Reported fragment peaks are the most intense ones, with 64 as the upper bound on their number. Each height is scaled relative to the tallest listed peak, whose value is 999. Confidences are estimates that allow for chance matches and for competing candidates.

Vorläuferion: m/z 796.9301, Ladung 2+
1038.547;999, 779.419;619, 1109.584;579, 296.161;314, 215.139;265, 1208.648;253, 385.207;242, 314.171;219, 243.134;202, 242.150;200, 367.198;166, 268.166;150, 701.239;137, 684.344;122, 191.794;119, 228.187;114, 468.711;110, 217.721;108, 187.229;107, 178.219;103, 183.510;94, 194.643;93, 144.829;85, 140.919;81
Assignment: EIAAVAPYTTEKTAK
Certainty: good
Close rivals: none in contention
Modified residues: none | Theoretical neutral mass: 1591.8457 Da | Error: -0.1 ppm | Explained intensity: 65% | Protein's organism: Flavobacterium johnsoniae | Residues the ladder does not order: E1-I2, P7-K15
Peak assignments:
a(2) 215.14
internal AAV 242.15
b(2) 243.13
internal VAP 268.17
b(3)-18 296.16
b(3) 314.17
b(4)-18 367.20
b(4) 385.21
y(9) 1038.55
y(10) 1109.58
y(11) 1208.65

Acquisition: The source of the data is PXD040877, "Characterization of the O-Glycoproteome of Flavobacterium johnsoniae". Sample source (organism): Flavobacterium johnsoniae UW101. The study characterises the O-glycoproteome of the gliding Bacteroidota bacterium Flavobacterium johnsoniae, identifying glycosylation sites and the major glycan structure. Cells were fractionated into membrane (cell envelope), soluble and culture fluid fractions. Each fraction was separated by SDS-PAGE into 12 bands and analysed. Digestion enzyme: trypsin. Acquisition instrument: Orbitrap Fusion Lumos.